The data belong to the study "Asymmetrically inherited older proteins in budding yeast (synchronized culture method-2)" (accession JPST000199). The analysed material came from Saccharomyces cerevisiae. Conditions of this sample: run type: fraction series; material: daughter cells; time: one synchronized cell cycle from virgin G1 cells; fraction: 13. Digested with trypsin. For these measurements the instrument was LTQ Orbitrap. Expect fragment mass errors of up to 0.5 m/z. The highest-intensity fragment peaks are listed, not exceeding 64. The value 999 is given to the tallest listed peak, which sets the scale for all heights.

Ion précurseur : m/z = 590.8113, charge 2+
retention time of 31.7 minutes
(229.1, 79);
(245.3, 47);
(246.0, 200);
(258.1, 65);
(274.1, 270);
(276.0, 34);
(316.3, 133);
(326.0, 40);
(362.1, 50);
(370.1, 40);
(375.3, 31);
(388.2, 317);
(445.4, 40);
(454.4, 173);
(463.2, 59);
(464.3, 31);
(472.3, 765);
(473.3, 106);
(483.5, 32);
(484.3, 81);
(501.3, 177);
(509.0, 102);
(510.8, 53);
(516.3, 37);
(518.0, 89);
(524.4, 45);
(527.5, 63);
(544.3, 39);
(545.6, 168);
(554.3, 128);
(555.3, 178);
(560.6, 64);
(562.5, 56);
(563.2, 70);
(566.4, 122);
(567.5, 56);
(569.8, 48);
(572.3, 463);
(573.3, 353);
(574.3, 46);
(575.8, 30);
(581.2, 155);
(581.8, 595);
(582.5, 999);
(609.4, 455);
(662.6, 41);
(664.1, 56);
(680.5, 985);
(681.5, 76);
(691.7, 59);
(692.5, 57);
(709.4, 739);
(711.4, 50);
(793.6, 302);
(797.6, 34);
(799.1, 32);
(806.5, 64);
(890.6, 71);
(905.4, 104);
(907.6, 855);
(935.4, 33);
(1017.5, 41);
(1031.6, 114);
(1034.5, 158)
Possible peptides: {"C[Carbamidomethyl]LNIAHPVEK": "99%"}
Modifications: carbamidomethylation on C1 | Elemental formula: C51H85N15O15S | Matched intensity: 65% | Bond coverage: 8 of 9 | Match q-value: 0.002 | From protein: Uncharacterized protein YOL098C (YOL098C, Q12496) | Residues: 781-790 | Taxon: Saccharomyces cerevisiae | Observed mass: 1179.608 Da | Order taken from the database: C1-L2
Identified fragments: 375.3 = y3+ | 472.3 = y4+ | 609.4 = y5+ | 680.5 = y6+ | 793.6 = y7+ | 907.6 = y8+ | 274.1 = b2+ | 388.2 = b3+ | 501.3 = b4+ | 572.3 = b5+ | 709.4 = b6+ | 806.5 = b7+ | 905.4 = b8+ | 1034.5 = b9+ | 518.0 = b9++ | 890.6 = y8-NH3+ | 370.1 = b3-H2O+ | 484.3 = b4-NH3+ | 554.3 = b5-H2O+ | 555.3 = b5-NH3+ | 1017.5 = b9-NH3+ | 454.4 = y8++ or y4-H2O+ | 581.8 = parent-H2O++ | 681.5 = y6+ isotope